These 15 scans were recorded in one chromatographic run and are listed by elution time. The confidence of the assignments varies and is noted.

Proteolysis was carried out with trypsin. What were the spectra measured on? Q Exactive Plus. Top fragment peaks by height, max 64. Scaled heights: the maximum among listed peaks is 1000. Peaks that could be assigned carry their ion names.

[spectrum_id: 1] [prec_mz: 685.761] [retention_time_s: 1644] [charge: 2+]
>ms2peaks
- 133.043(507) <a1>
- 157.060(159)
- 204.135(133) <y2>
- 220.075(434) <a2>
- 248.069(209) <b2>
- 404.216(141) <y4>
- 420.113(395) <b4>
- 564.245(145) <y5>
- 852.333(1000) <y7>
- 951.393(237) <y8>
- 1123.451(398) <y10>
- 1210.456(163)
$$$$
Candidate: C(cam)SGDVC(cam)QC(cam)AEGK
P(correct): 99%
Modifications: carbamidomethylation on C1, carbamidomethylation on C6 and carbamidomethylation on C8; Formula: C50H83N17O22S3; Order taken from the database: C1-S2, G3-D4, C6-Q7, A9-E10, G11-K12

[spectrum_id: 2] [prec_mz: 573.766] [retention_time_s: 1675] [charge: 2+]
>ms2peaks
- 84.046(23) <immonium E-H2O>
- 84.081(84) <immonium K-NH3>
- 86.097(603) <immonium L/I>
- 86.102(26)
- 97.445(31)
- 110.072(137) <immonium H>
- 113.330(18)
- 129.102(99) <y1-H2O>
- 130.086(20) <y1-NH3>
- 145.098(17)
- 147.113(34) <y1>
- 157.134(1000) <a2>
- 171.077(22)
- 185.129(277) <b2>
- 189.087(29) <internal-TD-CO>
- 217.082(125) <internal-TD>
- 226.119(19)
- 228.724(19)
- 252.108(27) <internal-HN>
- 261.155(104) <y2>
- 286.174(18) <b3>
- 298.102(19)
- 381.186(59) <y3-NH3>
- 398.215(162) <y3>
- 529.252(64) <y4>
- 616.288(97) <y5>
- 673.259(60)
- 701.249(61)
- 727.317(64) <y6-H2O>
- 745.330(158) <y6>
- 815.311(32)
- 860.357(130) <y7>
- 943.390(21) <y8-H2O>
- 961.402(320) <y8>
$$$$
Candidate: AITDESMHNK with an M+1 precursor
P(correct): 99%
Modifications: none; Formula: C46H76N14O18S; Protein: Merozoite surface protein 9, putative (PBANKA_1443300, A0A509B0Y3); Organism: Plasmodium berghei; Order taken from the database: A1-I2

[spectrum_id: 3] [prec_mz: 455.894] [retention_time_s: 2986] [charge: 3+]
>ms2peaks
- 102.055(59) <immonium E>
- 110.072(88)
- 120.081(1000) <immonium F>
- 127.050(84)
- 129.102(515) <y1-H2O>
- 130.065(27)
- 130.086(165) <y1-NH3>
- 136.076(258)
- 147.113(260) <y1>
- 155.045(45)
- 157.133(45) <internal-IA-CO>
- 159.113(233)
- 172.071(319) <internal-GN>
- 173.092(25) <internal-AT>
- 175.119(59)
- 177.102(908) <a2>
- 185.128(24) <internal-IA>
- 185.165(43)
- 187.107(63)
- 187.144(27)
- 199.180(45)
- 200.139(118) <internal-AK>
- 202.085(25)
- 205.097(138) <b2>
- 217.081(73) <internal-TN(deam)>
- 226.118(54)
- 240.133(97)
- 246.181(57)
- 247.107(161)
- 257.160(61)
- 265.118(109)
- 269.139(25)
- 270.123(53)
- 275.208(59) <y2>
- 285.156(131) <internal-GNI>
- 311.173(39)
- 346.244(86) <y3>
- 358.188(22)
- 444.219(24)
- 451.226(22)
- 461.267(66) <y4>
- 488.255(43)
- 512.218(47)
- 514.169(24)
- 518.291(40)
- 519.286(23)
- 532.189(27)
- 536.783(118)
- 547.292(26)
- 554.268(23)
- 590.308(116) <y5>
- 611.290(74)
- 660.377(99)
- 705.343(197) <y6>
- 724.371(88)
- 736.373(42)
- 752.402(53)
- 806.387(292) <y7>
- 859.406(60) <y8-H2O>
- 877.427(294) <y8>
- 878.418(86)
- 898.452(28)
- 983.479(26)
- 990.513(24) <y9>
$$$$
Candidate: GFGNIATN(deam)EDAKK
P(correct): 99%
Modifications: deamidation on N8; Formula: C58H92N16O22; Order taken from the database: G1-F2, G3-N4

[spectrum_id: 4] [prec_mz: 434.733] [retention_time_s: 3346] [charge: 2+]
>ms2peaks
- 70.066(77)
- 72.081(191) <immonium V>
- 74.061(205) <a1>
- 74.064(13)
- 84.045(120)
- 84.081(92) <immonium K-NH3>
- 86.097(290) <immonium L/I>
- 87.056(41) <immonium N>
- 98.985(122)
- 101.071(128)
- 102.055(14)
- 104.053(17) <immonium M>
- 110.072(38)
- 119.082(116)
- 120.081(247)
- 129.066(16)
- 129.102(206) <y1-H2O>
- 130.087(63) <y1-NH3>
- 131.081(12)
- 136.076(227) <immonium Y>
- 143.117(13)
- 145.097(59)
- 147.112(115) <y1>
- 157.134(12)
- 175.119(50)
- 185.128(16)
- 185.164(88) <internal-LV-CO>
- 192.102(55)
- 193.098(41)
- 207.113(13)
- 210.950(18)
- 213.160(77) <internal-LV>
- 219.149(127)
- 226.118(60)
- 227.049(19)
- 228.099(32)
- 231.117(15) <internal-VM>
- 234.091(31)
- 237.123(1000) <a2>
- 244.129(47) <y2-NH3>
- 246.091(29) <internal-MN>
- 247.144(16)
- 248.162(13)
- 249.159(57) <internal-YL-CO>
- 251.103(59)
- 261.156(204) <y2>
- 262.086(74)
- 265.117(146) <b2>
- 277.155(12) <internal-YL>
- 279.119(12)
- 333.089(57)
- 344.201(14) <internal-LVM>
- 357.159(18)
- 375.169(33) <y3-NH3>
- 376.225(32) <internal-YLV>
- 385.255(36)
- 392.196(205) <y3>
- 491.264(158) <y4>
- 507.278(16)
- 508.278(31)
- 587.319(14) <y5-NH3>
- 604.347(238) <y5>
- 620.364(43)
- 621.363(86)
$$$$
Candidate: TYLVMNK
P(correct): 99%
Modifications: none; Formula: C39H65N9O11S; Order taken from the database: T1-Y2

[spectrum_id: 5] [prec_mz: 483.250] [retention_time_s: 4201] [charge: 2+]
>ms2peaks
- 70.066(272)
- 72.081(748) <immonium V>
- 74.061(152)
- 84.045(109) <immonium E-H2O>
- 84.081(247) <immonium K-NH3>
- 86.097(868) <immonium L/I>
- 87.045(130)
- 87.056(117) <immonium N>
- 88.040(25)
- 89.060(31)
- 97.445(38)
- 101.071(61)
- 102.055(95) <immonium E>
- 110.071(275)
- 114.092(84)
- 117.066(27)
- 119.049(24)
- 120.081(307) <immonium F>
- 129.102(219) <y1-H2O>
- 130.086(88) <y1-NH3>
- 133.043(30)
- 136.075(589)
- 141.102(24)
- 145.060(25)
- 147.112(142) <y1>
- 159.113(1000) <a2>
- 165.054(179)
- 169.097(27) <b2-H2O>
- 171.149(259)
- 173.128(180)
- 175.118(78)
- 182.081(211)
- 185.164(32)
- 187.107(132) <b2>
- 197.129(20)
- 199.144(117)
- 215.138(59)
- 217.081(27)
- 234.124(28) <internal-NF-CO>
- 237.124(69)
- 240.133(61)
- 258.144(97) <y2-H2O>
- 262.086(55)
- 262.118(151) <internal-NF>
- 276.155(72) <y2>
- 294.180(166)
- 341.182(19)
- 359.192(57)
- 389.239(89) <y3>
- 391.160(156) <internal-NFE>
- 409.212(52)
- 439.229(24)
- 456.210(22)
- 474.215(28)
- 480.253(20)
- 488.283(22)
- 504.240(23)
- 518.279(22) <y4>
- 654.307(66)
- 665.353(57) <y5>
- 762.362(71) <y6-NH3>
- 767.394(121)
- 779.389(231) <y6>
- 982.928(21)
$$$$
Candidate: SVNFEIEK
P(correct): 95%
Modifications: none; Formula: C43H68N10O15; Order taken from the database: S1-V2

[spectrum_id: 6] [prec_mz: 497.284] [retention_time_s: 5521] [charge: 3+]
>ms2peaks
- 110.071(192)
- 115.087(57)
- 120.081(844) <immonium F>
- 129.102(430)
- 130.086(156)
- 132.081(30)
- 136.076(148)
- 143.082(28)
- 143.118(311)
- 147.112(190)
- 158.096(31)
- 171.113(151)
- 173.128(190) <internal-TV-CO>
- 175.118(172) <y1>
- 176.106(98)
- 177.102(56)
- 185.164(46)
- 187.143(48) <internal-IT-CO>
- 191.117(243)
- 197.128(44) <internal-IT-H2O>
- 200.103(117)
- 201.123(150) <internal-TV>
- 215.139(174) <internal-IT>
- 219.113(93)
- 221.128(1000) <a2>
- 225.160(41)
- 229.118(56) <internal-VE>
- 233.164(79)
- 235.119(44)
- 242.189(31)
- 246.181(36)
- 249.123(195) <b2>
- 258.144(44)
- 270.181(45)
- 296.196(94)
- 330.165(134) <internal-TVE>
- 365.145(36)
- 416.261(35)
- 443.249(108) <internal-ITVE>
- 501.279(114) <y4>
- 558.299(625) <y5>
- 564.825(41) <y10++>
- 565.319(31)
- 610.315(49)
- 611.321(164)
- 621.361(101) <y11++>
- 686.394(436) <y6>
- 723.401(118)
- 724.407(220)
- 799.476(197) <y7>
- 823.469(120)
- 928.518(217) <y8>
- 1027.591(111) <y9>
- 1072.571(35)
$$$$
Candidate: TFITVEIKGPTQR
P(correct): 99%
Modifications: none; Formula: C67H112N18O20; Order taken from the database: T1-F2, P10-Q12

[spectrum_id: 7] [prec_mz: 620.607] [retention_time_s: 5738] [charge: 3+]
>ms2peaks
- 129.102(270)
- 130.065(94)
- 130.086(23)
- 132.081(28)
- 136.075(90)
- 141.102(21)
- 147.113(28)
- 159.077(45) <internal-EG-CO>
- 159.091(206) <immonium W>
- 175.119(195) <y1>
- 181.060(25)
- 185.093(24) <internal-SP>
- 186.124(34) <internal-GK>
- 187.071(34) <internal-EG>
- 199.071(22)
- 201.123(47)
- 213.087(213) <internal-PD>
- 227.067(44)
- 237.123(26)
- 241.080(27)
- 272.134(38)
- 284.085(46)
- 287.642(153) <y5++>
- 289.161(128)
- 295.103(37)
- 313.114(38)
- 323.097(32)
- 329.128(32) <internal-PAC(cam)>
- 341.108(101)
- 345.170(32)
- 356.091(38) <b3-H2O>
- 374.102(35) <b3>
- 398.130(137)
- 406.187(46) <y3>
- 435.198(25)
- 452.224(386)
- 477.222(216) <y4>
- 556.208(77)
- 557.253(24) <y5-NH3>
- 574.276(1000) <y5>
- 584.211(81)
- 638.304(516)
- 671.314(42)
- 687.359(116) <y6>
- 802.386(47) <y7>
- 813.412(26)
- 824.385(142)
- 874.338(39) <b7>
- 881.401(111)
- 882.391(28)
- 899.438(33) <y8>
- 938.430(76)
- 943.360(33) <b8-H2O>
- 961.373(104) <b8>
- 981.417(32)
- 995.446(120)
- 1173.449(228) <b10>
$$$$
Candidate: C(pyrocam)TEEGKWSPDIPAC(cam)AR
P(correct): 70%

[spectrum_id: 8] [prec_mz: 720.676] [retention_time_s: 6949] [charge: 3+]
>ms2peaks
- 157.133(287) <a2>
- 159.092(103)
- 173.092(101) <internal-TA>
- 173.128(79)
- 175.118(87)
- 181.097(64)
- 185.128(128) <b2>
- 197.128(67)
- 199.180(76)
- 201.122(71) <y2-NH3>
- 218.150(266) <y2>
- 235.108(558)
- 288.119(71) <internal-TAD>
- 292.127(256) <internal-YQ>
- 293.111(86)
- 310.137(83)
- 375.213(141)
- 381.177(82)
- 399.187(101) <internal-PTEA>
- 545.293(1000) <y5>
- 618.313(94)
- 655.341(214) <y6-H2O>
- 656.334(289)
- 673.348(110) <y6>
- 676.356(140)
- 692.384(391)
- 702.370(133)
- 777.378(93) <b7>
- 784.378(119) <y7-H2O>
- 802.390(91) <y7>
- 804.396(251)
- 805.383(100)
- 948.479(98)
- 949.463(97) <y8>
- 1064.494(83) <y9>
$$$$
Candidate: ALYQTEAFTADFQ(deam)QPTEAK
P(correct): 90%
Modifications: deamidation on Q13; Formula: C97H142N22O34; Order taken from the database: A1-L2, Y3-A7, F8-A10, P15-E17, A18-K19

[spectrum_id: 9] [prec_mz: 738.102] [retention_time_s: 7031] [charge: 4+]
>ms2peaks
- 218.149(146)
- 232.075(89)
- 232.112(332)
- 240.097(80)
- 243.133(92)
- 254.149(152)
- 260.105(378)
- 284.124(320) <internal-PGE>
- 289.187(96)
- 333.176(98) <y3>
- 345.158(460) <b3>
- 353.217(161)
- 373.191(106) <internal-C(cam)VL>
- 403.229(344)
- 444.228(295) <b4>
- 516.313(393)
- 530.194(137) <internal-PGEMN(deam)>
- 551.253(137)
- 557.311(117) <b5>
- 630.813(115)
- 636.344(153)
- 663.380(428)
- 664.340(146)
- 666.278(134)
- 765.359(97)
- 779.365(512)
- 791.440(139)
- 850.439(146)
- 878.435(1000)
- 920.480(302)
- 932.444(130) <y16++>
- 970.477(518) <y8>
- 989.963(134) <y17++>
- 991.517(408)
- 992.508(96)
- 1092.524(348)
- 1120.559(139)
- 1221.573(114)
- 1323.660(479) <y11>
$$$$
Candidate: LAC(cam)VLPGEMN(deam)GMQSHPQKPFYMVGEK
P(correct): 80%
Close rivals: LAC(cam)VLPGEMNGMQSHPQKPFYMVGEK with an M+1 precursor 10%
Either deamidation, or the instrument picked a heavier isotope.

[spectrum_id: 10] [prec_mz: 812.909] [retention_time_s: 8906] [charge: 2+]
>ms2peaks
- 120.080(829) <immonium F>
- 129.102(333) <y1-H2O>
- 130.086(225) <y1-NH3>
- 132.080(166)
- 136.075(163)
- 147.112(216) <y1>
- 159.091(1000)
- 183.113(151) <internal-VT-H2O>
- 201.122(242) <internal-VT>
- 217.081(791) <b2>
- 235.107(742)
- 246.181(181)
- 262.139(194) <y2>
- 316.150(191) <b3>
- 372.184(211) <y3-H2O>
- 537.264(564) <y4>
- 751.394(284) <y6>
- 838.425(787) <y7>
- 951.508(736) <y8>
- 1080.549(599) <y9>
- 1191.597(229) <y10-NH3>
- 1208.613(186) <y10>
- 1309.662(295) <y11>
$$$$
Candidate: TDVTQQ(deam)LSTLFQDK
P(correct): 98%
Modifications: deamidation on Q6; Formula: C70H113N17O27; Order taken from the database: T1-D2, T9-L10, F11-Q12

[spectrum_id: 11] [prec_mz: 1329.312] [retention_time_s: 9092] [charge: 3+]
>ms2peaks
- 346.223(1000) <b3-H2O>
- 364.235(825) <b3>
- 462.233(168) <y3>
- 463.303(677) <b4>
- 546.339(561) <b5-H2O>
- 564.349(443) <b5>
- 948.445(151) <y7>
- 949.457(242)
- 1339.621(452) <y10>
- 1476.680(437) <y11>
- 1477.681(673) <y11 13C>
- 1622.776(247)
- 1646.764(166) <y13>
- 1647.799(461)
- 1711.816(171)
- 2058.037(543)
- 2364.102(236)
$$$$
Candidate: HLIVTPAGC(cam)GEQNM(ox)IGMTPTVIAVHYLDQTEQWEK with an M+3 precursor
P(correct): 30%
Close rivals: HLIVTPAGC(cam)GEQNMIGM(ox)TPTVIAVHYLDQTEQWEK with an M+3 precursor 25%
Localization is not certain.

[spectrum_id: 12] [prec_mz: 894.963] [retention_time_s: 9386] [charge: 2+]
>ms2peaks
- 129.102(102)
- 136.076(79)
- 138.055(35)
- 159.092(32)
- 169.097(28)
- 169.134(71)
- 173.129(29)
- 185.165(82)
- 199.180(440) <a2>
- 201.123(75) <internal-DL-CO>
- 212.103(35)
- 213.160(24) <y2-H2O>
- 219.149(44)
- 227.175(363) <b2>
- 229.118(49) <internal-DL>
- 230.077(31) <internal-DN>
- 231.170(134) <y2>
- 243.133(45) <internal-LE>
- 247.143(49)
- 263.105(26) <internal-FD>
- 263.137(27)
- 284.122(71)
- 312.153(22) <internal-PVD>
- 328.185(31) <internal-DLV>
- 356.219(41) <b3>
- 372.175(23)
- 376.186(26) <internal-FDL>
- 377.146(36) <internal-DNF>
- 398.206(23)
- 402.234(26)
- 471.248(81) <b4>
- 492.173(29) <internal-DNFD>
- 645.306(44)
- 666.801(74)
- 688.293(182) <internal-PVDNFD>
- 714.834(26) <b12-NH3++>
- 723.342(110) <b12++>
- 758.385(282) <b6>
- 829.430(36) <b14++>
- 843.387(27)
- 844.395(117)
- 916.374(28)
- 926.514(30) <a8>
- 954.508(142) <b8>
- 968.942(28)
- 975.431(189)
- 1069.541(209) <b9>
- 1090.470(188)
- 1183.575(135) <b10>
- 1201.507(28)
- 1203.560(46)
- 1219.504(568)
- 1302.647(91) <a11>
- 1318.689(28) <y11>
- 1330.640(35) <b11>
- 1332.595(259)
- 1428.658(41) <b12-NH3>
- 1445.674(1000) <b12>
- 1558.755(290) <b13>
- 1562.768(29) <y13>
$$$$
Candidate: ILEDMRPVDNFDLVL
P(correct): 99%
Modifications: none; Formula: C80H129N19O25S; Order taken from the database: M5-R6, P7-V8

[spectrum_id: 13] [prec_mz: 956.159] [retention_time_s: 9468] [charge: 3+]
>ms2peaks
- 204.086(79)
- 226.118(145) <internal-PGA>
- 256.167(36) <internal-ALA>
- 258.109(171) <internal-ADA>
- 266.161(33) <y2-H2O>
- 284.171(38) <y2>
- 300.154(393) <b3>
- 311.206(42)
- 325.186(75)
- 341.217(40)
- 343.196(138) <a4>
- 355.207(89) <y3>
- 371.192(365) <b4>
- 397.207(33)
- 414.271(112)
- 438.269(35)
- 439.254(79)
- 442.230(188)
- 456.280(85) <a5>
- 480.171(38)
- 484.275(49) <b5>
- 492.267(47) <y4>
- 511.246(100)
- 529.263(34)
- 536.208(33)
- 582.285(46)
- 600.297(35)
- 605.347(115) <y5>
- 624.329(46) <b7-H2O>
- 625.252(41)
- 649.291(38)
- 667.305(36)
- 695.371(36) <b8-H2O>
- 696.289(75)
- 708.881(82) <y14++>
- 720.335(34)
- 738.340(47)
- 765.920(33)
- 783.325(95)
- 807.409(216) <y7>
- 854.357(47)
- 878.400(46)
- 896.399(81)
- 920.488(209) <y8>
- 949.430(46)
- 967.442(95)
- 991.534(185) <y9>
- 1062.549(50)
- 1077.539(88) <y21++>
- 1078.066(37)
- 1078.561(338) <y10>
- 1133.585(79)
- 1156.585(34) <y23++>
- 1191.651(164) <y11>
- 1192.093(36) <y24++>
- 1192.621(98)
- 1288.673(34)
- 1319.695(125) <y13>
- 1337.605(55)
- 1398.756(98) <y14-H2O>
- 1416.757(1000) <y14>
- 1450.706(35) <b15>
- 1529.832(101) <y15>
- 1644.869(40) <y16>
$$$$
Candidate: IADALASAAGH(ox)LDDLPGALSALSDLHAHK
P(correct): 70%

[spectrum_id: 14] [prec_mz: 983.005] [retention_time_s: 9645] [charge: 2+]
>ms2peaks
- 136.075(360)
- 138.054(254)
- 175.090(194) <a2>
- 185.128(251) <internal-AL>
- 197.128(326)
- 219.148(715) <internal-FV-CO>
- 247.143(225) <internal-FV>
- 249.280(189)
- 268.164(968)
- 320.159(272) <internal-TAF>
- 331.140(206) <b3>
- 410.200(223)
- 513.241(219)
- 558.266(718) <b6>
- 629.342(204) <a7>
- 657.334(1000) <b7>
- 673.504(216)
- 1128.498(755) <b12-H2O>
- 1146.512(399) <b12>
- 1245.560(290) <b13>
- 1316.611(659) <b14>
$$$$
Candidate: AMQGGLVGSDETVALTAFVV
P(correct): 90%
Modifications: none; Formula: C86H141N21O29S; Order taken from the database: A1-Q3, G4-L6, G8-T12, L15-V20

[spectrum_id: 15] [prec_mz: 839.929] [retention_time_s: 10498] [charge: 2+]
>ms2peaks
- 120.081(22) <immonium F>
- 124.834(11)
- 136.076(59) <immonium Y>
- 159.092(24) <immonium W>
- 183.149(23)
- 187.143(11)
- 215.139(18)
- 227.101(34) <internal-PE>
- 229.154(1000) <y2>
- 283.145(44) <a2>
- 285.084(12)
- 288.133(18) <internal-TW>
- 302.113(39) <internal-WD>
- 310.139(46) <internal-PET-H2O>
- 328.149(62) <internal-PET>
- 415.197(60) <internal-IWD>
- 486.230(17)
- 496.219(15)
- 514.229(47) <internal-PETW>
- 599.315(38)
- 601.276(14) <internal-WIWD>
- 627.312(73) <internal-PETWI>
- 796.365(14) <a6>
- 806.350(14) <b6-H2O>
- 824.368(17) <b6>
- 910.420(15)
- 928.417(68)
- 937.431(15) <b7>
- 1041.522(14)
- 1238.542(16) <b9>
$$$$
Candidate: YFPETWIWDLVPL
P(correct): 75%